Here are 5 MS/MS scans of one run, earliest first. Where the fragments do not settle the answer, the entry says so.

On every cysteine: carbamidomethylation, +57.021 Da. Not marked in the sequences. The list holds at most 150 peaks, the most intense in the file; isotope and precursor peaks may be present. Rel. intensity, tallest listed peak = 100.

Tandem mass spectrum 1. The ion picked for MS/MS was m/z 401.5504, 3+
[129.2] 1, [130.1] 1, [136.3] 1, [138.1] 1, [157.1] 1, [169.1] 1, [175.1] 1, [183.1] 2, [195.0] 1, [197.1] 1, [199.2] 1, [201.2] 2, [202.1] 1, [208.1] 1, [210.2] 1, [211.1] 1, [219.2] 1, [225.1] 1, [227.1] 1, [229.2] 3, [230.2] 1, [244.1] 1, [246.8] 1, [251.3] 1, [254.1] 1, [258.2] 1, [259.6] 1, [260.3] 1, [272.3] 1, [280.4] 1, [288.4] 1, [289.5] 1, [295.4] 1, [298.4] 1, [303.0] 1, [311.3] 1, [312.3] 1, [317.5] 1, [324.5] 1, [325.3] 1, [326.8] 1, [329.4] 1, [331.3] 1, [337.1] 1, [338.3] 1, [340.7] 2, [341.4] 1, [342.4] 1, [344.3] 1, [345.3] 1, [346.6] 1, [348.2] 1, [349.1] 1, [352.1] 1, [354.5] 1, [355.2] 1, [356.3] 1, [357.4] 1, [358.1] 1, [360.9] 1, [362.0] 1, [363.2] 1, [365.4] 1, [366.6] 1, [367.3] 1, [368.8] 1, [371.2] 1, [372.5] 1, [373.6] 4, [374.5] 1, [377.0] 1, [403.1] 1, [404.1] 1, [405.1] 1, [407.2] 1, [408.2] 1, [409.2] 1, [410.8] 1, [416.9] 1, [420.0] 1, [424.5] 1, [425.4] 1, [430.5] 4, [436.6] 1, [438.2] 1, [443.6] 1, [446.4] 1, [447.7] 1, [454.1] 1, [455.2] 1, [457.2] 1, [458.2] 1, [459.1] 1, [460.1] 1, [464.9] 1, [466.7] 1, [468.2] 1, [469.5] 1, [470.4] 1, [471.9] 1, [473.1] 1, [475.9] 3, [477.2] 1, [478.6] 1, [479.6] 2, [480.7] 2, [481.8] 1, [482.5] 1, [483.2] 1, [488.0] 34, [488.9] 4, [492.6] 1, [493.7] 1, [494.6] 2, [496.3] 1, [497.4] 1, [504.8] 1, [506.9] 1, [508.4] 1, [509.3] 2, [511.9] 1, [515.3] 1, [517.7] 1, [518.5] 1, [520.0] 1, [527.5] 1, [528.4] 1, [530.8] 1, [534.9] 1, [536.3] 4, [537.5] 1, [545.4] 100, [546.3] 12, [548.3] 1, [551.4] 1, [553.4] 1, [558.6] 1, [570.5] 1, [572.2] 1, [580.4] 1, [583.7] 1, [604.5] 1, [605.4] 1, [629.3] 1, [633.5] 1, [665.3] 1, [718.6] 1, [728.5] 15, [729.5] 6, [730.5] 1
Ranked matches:
- IDDLLDKQSR - 0.90
Modifications: none
Elemental formula: C50H87N15O19
Bond coverage: 4 of 9
Peak annotations:
201.2: a2
229.2: b2
373.6: y6 2+
430.5: y7 2+
488.0: y8 2+
536.3: y9-H2O 2+
545.4: y9 2+
728.5: y6-H2O
729.5: y6-H2O M+1

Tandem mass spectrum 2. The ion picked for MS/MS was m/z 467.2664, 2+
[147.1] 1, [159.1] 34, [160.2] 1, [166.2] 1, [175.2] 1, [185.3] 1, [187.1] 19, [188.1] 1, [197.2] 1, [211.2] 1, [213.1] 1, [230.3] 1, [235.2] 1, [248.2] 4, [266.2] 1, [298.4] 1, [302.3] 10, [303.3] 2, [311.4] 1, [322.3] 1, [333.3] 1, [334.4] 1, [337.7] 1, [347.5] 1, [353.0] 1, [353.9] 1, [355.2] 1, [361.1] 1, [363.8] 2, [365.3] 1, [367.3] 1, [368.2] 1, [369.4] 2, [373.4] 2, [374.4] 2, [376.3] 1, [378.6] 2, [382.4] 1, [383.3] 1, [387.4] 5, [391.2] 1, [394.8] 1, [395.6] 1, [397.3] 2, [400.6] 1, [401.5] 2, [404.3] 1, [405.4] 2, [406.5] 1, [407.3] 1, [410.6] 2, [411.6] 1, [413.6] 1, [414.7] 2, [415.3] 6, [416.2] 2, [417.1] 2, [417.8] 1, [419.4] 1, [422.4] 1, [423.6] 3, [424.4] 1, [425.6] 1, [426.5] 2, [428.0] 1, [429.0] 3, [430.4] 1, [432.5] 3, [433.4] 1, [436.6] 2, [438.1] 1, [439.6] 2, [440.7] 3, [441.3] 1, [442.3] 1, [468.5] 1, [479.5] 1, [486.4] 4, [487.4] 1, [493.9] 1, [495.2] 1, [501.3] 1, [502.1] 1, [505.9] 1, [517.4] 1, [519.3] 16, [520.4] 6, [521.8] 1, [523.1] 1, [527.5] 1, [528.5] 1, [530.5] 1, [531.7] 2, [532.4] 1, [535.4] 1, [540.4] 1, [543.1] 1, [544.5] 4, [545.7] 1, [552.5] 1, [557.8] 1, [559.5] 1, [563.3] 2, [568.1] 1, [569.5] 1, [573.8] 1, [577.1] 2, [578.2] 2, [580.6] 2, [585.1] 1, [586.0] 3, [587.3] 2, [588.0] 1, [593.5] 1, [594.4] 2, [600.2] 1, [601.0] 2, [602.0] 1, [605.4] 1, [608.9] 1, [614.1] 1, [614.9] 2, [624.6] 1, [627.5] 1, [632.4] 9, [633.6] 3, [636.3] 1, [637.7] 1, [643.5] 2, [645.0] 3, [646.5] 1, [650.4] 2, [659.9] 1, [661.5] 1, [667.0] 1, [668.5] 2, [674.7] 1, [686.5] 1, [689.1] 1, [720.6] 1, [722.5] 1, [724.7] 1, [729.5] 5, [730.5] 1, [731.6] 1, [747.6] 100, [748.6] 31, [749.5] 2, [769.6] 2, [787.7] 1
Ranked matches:
- ETAIATSLK - 0.50
Peak annotations:
302.3: b3
387.4: a4
397.3: b4-H2O
415.3: b4
416.2: b4 M+1
486.4: b5
487.4: b5 M+1
519.3: y5
520.4: y5 M+1
587.3: b6
632.4: y6
633.6: y6 M+1

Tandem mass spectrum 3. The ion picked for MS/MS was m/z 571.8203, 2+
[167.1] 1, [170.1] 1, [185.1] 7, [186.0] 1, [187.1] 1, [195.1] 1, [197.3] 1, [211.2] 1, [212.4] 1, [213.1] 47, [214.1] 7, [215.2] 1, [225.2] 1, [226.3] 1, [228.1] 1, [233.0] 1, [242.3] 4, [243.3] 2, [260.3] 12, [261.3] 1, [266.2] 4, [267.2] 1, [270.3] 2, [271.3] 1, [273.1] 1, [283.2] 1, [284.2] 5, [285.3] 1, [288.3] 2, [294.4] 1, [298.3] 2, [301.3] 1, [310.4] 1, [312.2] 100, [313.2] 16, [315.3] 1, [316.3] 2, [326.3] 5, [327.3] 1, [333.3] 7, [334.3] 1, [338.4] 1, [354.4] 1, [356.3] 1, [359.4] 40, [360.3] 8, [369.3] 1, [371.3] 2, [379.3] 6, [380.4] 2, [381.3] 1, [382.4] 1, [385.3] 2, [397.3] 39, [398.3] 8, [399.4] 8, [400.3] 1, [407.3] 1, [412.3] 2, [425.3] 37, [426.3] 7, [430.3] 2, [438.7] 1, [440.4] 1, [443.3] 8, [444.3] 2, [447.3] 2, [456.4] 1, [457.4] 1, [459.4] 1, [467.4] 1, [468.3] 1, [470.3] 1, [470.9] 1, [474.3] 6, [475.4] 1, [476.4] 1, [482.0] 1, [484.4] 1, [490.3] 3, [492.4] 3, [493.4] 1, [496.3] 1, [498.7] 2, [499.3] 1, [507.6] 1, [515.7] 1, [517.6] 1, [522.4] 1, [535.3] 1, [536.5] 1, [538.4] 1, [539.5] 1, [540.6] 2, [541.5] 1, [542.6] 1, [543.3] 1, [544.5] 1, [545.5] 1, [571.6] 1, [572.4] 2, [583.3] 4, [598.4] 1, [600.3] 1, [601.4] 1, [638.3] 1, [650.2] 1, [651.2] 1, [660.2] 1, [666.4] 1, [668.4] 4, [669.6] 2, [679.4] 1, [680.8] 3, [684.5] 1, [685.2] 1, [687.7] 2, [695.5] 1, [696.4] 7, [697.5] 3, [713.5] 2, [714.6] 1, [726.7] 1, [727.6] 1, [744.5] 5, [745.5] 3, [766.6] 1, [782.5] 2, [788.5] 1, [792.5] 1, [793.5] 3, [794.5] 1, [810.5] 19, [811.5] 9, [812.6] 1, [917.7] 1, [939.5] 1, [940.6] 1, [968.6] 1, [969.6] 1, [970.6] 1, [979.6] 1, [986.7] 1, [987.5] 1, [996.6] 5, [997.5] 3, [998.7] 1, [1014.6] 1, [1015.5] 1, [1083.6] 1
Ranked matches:
- RLEPSLNWK - 0.75
Peak annotations:
242.3: a2
333.3: y2
371.3: a3
447.3: y3
583.3: b5
668.4: a6
696.4: b6
697.5: b6 M+1
744.5: y6
745.5: y6 M+1
793.5: b7-NH3
794.5: b7-NH3 M+1
810.5: b7
811.5: b7 M+1
996.6: b8
997.5: b8 M+1

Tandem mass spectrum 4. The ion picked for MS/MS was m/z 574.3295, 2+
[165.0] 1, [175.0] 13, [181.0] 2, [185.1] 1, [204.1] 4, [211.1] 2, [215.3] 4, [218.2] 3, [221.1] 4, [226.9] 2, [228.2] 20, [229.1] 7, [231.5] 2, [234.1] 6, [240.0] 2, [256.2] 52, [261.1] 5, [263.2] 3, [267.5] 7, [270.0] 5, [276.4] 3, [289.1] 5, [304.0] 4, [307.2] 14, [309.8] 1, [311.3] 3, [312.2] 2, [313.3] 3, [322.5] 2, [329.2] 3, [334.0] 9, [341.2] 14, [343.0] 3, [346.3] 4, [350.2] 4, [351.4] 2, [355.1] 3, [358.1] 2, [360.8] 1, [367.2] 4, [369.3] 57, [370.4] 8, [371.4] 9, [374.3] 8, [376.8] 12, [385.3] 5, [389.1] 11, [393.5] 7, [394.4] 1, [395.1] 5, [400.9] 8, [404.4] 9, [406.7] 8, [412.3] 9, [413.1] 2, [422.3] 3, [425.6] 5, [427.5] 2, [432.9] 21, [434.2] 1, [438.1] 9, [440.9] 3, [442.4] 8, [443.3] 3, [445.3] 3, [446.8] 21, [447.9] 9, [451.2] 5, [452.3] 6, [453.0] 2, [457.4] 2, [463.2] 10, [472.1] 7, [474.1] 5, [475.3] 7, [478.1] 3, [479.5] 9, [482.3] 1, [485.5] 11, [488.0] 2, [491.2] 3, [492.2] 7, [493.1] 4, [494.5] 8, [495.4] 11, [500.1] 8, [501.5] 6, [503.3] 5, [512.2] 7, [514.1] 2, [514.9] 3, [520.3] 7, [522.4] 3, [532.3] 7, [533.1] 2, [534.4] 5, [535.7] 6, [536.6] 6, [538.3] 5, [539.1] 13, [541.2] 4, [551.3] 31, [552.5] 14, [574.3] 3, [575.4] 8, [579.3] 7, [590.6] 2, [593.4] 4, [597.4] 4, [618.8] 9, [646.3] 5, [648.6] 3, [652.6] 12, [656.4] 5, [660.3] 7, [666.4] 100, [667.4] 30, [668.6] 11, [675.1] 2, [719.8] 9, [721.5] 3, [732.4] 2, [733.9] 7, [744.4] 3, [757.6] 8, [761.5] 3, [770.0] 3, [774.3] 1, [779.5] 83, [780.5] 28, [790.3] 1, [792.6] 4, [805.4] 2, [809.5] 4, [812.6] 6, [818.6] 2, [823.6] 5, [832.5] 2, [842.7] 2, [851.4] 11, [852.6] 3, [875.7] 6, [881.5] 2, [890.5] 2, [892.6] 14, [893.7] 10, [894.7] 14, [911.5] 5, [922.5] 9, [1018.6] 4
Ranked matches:
- RVLLSSTESR - 0.65
Peak annotations:
175.0: y1
228.2: a2
256.2: b2
334.0: y6 2+
341.2: a3
369.3: b3
370.4: b3 M+1
446.8: y8 2+
492.2: y4
551.3: b5-H2O
552.5: b5-H2O M+1
579.3: y5
656.4: b6
666.4: y6
667.4: y6 M+1
757.6: b7
779.5: y7
780.5: y7 M+1
892.6: y8
893.7: y8 M+1

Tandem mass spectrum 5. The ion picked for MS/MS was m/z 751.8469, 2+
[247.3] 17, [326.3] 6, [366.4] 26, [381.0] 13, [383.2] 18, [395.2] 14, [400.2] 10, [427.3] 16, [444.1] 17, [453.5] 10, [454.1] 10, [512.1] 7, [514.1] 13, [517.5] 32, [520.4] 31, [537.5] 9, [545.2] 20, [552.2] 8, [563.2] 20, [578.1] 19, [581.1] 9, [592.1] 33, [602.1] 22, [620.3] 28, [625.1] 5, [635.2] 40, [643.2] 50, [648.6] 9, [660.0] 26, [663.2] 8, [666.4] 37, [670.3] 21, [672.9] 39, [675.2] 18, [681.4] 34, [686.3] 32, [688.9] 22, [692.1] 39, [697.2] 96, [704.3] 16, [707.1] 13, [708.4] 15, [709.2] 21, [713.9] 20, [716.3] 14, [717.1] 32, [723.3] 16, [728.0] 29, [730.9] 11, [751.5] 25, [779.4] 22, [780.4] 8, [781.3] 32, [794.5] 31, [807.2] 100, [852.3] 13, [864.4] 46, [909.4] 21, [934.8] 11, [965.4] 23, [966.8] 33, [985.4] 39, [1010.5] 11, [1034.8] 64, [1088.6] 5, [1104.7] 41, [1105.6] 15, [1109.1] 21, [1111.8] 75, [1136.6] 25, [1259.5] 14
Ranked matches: no reliable match

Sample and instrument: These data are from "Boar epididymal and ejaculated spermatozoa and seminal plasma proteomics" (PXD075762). Material from Sus scrofa domesticus was analysed. The study characterises the proteomes of boar epididymal spermatozoa, ejaculated spermatozoa and seminal plasma to identify seminal plasma proteins bound to ejaculated sperm. Pooled samples from several boars were separated by SDS-PAGE into 20 gel bands each, and each band was analysed by nanoLC-MS/MS, in technical triplicate for the sperm samples. Sample conditions: strain: Pietrain; material: ejaculated spermatozoa; health: mature fertile; fraction: gel band 3; extract: SDS extraction, SDS-PAGE in-gel tryptic digest. Cleavage enzyme: trypsin. The fragmentation method was CID, and the measurements were made on LTQ Orbitrap Velos. Fragment tolerance: 0.5 m/z.